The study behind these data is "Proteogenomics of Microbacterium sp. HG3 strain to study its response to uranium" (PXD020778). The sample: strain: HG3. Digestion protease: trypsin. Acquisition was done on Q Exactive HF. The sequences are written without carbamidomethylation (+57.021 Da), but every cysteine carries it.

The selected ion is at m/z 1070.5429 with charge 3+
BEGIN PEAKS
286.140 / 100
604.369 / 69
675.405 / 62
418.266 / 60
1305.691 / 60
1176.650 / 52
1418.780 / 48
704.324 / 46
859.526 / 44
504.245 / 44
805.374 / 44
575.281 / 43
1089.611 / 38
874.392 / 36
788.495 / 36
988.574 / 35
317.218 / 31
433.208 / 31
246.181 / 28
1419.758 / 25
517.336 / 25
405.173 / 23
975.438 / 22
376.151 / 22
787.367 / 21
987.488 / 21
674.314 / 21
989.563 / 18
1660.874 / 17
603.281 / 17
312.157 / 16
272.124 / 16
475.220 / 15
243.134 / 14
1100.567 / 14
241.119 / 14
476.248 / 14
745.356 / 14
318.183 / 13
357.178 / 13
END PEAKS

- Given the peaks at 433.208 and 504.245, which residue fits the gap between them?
  Peak-to-peak difference 71.037; matches alanine (A), residue mass 71.037.

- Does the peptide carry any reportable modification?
  No modifications to list.

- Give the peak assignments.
  246.181 (y2), 317.218 (y3), 418.266 (y4), 517.336 (y5), 604.369 (y6), 675.405 (y7), 788.495 (y8), 859.526 (y9), 988.574 (y10), 1089.611 (y11), 1176.650 (y12), 1305.691 (y13), 1418.780 (y14), 286.140 (b3), 433.208 (b4), 504.245 (b5), 575.281 (b6), 704.324 (b7), 805.374 (b8), 787.367 (b8-H2O), 476.248 (a5), 243.134 (internal-EI), 272.124 (internal-AAE), 318.183 (internal-AVF), 376.151 (internal-PDY), 475.220 (internal-PDYV), 603.281 (internal-PDYVQ), 674.314 (internal-PDYVQA)

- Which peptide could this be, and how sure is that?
  DAVFAAETPDYVQAAEILESTEALASVTAVK (prob. 99%)

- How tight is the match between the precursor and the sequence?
  The m/z calculates to 1070.5415, so the error is +1.3 ppm.

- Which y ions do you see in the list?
  y2, y3, y4, y5, y6, y7, y8, y9, y10, y11, y12, y13 and y14.

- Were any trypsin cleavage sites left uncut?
  It has none.